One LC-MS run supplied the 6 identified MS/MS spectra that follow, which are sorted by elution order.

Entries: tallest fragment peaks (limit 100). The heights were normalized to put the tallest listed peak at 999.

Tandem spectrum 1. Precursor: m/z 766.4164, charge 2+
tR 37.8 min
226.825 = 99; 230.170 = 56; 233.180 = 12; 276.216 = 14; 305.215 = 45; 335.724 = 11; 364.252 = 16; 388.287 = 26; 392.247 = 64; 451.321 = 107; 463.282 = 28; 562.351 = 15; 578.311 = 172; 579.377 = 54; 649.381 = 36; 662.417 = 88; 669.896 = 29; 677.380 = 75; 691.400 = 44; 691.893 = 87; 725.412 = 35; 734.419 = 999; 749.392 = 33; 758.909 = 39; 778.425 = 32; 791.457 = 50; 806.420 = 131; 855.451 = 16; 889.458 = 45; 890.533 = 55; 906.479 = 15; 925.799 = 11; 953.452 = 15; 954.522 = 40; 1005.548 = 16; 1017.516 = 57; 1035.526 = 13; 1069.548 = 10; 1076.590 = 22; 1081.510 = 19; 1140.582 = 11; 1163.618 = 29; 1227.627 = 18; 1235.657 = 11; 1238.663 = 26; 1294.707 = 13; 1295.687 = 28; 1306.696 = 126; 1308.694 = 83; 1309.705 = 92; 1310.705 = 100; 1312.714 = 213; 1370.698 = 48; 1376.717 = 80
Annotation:
  451.321 y1 +K(+304.21)
  579.377 y2 +Q
  855.451 y4 +EM(+15.99)
  954.522 y5 +V
  1069.548 y6 +D
  1140.582 y7 +A
  392.247 b1 +(+304.21)-S
  463.282 b2 +A
  578.311 b3 +D
  677.380 b4 +V
  806.420 b5 +E
  953.452 b6 +M(+15.99)
  1081.510 b7 +Q
  562.351 y2-NH3
  662.417 y3-CH4SO
  791.457 y4-CH4SO
  1005.548 y6-CH4SO
  1076.590 y7-CH4SO
  889.458 b6-CH4SO
  1017.516 b7-CH4SO
  364.252 a1
  649.381 a4
  778.425 a5
  734.419 precursor-CH4SO²⁺
  305.215 cleaved tag
Best hit: (+304.21)-SADVEM(+15.99)QK(+304.21) (prob. 0.99)
Molecular formula: C52[13C]14H112N12[15N]4O22S
Matched intensity: 60%
Cleavages seen: 7 of 7
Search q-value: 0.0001
Protein: ATP-dependent Clp protease ATP-binding subunit ClpX (clpX, Q6MH12)
Location: 105-112
Neutral mass: 1530.818 Da
Residues the ladder does not order: none

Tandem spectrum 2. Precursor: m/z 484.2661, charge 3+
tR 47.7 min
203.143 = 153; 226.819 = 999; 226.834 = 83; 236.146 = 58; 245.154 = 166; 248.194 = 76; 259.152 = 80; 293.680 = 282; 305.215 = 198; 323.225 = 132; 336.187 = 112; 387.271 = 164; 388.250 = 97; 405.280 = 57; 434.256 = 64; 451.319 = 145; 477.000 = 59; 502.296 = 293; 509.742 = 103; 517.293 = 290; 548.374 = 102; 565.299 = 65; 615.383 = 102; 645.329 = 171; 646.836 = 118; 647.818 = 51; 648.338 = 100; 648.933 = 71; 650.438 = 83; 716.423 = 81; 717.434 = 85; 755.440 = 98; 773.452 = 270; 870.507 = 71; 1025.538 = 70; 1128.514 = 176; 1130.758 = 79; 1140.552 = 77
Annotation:
  387.271 y3 +VIR
  502.296 y4 +D
  615.383 y5 +I
  716.423 y6 +T
  773.452 y7 +G
  870.507 y8 +P
  755.440 y7-H2O
  517.293 b2-CH4SO
  305.215 cleaved tag
Best hit: (+304.21)-M(+15.99)EPGTIDVIR (prob. 0.99)
Molecular formula: C56[13C]7H108N14[15N]2O20S
Matched intensity: 29%
Cleavages seen: 6 of 9
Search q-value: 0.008
Protein: Endonuclease/exonuclease/phosphatase domain-containing protein (Bd2360, Q6MKM8)
Location: 322-331
Neutral mass: 1449.776 Da
Residues the ladder does not order: M1-E2, V8-R10

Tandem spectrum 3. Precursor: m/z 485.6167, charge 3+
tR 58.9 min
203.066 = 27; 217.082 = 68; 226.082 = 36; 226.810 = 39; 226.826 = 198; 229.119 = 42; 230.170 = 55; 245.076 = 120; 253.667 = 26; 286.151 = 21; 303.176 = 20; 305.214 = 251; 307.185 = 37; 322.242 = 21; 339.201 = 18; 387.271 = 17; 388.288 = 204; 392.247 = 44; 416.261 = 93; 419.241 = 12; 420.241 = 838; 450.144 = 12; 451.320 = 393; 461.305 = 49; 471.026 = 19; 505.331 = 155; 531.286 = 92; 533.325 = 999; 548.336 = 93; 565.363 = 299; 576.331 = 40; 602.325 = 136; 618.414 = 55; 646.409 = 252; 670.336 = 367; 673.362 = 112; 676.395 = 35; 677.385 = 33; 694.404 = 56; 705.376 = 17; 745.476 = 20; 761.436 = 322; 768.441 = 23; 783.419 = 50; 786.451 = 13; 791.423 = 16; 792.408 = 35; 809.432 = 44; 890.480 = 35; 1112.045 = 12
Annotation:
  451.320 y1 +K(+304.21)
  565.363 y2 +N
  694.404 y3 +E
  809.432 y4 +D
  420.241 b1 +(+304.21)-D
  533.325 b2 +L
  646.409 b3 +L
  761.436 b4 +D
  890.480 b5 +E
  548.336 y2-NH3
  676.395 y3-H2O
  677.385 y3-NH3
  791.423 y4-H2O
  792.408 y4-NH3
  392.247 a1
  505.331 a2
  618.414 a3
  217.082 internal DE-CO
  229.119 internal LD
  245.076 internal DE
  305.214 cleaved tag
Best hit: (+304.21)-DLLDENK(+304.21) (prob. 0.99)
Molecular formula: C51[13C]14H109N11[15N]4O21
Matched intensity: 70%
Cleavages seen: 6 of 6
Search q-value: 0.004
Neutral mass: 1453.828 Da
Residues the ladder does not order: none

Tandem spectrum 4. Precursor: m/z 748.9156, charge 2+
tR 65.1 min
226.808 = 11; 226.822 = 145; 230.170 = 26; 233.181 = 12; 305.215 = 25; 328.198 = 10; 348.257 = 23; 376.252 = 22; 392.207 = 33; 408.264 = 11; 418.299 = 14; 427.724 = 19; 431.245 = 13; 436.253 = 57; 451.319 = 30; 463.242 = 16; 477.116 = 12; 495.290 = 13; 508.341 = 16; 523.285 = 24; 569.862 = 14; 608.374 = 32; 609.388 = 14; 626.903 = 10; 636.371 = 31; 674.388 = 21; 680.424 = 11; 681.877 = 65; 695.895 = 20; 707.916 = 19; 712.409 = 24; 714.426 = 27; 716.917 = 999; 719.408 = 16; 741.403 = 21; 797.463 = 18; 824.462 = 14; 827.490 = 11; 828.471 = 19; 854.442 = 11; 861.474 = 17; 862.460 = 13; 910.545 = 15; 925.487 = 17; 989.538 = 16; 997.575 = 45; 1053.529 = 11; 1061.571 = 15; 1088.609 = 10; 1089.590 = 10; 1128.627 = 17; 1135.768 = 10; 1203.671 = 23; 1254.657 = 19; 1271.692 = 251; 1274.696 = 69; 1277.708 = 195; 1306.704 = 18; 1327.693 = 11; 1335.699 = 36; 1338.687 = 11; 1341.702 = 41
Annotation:
  714.426 y7
  861.474 y8 +M(+15.99)
  1061.571 y10 +SL
  436.253 b1 +(+304.21)-M
  523.285 b2 +S
  636.371 b3 +L
  854.442 b5 +M(+15.99)A
  925.487 b6 +A
  1053.529 b7 +Q
  328.198 y3-NH3
  797.463 y8-CH4SO
  910.545 y9-CH4SO
  997.575 y10-CH4SO
  719.408 b4-CH4SO
  989.538 b7-CH4SO
  1088.609 b8-CH4SO
  408.264 a1
  495.290 a2
  608.374 a3
  716.917 precursor-CH4SO²⁺
  305.215 cleaved tag
Best hit: (+304.21)-MSLM(+15.99)AAQVIGR (prob. 0.90)
Molecular formula: C57[13C]7H114N16[15N]2O18S2
Matched intensity: 51%
Cleavages seen: 7 of 10
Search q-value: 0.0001
Protein: Cell shape-determining protein MreC (mreC, Q6MKE1)
Location: 153-163
Neutral mass: 1495.817 Da
Residues the ladder does not order: V8-R11

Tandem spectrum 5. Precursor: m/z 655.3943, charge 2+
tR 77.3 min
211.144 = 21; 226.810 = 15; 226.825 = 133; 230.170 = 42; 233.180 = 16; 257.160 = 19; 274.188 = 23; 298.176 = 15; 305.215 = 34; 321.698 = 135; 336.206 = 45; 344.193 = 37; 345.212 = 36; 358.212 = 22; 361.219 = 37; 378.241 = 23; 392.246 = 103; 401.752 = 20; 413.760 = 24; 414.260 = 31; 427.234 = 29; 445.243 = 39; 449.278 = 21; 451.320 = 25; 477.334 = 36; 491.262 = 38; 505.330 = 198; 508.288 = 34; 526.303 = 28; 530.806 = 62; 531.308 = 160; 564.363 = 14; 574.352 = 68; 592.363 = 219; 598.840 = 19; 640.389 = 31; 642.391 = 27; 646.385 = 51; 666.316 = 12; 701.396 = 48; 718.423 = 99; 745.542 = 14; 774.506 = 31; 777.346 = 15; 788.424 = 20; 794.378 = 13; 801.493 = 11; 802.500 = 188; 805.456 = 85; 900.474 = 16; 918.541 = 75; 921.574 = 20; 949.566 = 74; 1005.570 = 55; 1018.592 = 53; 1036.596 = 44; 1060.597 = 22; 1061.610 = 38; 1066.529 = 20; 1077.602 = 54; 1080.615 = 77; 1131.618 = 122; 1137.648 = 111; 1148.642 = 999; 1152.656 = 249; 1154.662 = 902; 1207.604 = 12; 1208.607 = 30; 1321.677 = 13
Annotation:
  274.188 y2 +VR
  361.219 y3 +S
  508.288 y4 +F
  718.423 y6 +PL
  805.456 y7 +S
  918.541 y8 +L
  392.246 b1 +(+304.21)-S
  505.330 b2 +L
  592.363 b3 +S
  802.500 b5 +PL
  949.566 b6 +F
  1036.596 b7 +S
  257.160 y2-NH3
  344.193 y3-NH3
  491.262 y4-NH3
  701.396 y6-NH3
  788.424 y7-NH3
  574.352 b3-H2O
  1018.592 b7-H2O
  477.334 a2
  564.363 a3
  774.506 a5
  921.574 a6
  646.385 precursor-H2O²⁺
  298.176 internal LSP
  358.212 internal PLF
  445.243 internal SPLF
  305.215 cleaved tag
Best hit: (+304.21)-SLSPLFSVR (prob. 0.99)
Molecular formula: C54[13C]7H101N13[15N]2O16
Matched intensity: 32%
Cleavages seen: 6 of 8
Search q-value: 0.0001
Protein: Predicted Zn-dependent protease (Bd0699, Q6MPY9)
Location: 283-291
Neutral mass: 1308.774 Da
Residues the ladder does not order: P4-L5, V8-R9
Looks chimeric with: (+304.21)-SIHLAASALQSAFADR (3+), giving b3 642.391, y6 666.316, y7 794.378, y12 1207.604

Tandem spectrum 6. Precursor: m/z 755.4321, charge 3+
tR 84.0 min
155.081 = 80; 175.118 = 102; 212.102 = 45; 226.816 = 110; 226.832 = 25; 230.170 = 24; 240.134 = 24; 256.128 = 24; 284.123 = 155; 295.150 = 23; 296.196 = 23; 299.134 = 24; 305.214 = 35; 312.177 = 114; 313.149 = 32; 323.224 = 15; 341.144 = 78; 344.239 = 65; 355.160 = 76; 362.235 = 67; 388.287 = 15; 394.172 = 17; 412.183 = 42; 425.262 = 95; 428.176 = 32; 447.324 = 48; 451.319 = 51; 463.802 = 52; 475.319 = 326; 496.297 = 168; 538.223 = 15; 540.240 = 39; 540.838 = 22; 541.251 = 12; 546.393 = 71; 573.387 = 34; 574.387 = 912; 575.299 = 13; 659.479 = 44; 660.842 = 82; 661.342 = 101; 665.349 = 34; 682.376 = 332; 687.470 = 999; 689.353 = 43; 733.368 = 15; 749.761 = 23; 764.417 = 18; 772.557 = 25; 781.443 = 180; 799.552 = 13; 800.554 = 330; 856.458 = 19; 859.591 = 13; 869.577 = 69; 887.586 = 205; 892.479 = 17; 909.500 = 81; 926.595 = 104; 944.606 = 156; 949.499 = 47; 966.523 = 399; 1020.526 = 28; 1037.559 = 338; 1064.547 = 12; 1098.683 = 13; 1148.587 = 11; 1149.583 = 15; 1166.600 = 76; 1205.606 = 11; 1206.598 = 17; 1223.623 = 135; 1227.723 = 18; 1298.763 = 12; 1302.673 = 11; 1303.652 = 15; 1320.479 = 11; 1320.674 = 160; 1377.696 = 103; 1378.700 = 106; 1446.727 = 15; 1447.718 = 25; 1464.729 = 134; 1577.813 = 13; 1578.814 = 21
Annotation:
  175.118 y1 +R
  312.177 y2 +H
  425.262 y3 +L
  496.297 y4 +A
  682.376 y5 +W
  781.443 y6 +V
  909.500 y7 +Q
  966.523 y8 +G
  1037.559 y9 +A
  1166.600 y10 +E
  1223.623 y11 +G
  1320.674 y12 +P
  660.842 y12²⁺
  1377.696 y13 +G
  689.353 y13²⁺
  1464.729 y14 +S
  1577.813 y15 +L
  362.235 b1 +(+304.21)-G
  475.319 b2 +L
  574.387 b3 +V
  687.470 b4 +L
  800.554 b5 +L
  887.586 b6 +S
  944.606 b7 +G
  1098.683 b9 +PG
  1227.723 b10 +E
  1298.763 b11 +A
  295.150 y2-NH3
  665.349 y5-NH3
  764.417 y6-NH3
  892.479 y7-NH3
  949.499 y8-NH3
  1020.526 y9-NH3
  1148.587 y10-H2O
  1149.583 y10-NH3
  1205.606 y11-H2O
  1206.598 y11-NH3
  1302.673 y12-H2O
  1303.652 y12-NH3
  1446.727 y14-H2O
  869.577 b6-H2O
  926.595 b7-H2O
  447.324 a2
  546.393 a3
  659.479 a4
  772.557 a5
  859.591 a6
  749.761 precursor-NH3³⁺
  155.081 internal GP
  212.102 internal GPG
  284.123 internal PGE
  299.134 internal SGPG
  341.144 internal GPGE
  355.160 internal PGEA
  412.183 internal PGEAG
  540.240 internal PGEAGQ
  305.214 cleaved tag
  661.342 y12²⁺ iso1
  1378.700 y13 iso1
  1447.718 y14-H2O iso1
  1578.814 y15 iso1
Best hit: (+304.21)-GLVLLSGPGEAGQVWALHR (prob. 0.99)
Molecular formula: C97[13C]7H167N27[15N]2O27
Matched intensity: 91%
Cleavages seen: 18 of 18
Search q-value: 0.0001
Neutral mass: 2263.274 Da
Residues the ladder does not order: none

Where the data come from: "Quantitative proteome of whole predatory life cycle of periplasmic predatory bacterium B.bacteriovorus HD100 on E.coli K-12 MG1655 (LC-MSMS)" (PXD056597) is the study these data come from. Source organism: Bdellovibrio bacteriovorus HD100. Sample conditions: strain: HD100 and K-12 MG1655; material: cell pellet; genotype: wild type; medium: Ca/HEPES buffer. For digestion, trypsin was used. The experiment used Orbitrap Fusion Lumos as its mass spectrometer.